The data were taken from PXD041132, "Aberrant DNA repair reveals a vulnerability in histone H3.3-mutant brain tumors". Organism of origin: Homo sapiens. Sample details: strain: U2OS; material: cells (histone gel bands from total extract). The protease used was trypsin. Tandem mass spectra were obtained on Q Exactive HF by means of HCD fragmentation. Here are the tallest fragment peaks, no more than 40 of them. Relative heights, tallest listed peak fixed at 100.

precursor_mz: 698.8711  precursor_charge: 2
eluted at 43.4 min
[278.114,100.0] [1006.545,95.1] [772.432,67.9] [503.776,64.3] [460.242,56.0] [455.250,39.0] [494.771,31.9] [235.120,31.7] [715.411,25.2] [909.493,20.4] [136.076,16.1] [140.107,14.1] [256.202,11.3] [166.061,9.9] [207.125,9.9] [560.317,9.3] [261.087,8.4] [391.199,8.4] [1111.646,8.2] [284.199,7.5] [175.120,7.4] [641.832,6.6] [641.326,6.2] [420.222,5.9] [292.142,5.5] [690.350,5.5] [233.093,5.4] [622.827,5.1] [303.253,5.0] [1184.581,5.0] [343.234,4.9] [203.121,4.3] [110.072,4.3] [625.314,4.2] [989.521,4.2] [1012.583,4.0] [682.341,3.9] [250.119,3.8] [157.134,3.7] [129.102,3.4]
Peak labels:
mz,ion
175.120,y1 +R
420.222,y4 +GST
715.411,y7 +PVV
772.432,y8 +G
909.493,y9 +H
455.250,y9^2
1006.545,y10 +P
503.776,y10^2
560.317,y11^2 +I
278.114,b2 +YN
391.199,b3 +I
625.314,b5 +PH
989.521,y10-NH3
494.771,y10-H2O^2
261.087,b2-NH3
250.119,a2
207.125,internal PH-CO
235.120,internal PH
292.142,internal PHG
110.072,immonium H
136.076,immonium Y
Top candidate: YNIPHGPVVGSTR
Confidence: 99%
Mods: none
Chemical formula: C62H97N19O18
Monoisotopic mass: 1395.7259 Da
Share of listed intensity explained: 77%
Source protein: Emerin (EMD, P50402)
Observed mass: 1395.728 Da
Order not fixed by the main ion series: Y1-N2, P7-V9, G10-T12